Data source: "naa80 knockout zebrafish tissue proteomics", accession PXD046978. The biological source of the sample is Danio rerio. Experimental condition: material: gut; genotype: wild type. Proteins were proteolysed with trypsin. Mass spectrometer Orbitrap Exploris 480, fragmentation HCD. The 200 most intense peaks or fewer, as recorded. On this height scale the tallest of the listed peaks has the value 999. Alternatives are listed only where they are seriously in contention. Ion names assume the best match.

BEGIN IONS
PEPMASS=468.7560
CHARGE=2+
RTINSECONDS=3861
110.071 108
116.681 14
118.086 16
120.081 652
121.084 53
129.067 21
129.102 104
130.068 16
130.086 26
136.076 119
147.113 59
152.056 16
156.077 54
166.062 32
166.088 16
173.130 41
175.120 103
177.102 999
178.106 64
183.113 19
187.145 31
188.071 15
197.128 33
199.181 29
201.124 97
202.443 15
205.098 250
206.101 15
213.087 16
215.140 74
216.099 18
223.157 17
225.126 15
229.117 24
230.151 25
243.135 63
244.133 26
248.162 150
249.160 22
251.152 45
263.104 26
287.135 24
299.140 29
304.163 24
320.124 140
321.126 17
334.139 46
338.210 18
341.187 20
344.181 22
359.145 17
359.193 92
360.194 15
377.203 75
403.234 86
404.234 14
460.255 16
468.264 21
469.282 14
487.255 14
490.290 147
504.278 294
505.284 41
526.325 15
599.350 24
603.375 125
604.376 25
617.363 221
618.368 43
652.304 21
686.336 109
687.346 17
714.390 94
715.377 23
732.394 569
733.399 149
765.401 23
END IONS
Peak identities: 147.113 [y(1) +K]; 248.162 [y(2) +T]; 377.203 [y(3) +E]; 490.290 [y(4) +I]; 603.375 [y(5) +I]; 205.098 [b(2) +GF]; 334.139 [b(3) +E]; 129.102 [y(1)-H2O]; 130.086 [y(1)-NH3]; 230.151 [y(2)-H2O]; 359.193 [y(3)-H2O]; 715.377 [y(6)-NH3]; 177.102 [a(2)]; 215.140 [internal EI-CO]; 225.126 [internal EI-H2O]; 243.135 [internal EI]; 344.181 [internal IET]; 120.081 [immonium F]; 121.084 [immonium F M+1]; 178.106 [a(2) M+1]; 206.101 [b(2) M+1]; 360.194 [y(3)-H2O M+1]; 604.376 [y(5) M+1]
Candidates:
  GFEIIETK: 99%
Modifications: none
Formula: C43H69N9O14
Precursor mass error: +1.1 ppm
Bonds covered: 6 of 7
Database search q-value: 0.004
Source protein: N-alpha-acetyltransferase 50 (naa50, Q6DBY2)
Protein positions: 127-134
Protein's organism: Danio rerio
Precursor neutral mass: 935.497 Da
Cleavage: one end was not made by the enzyme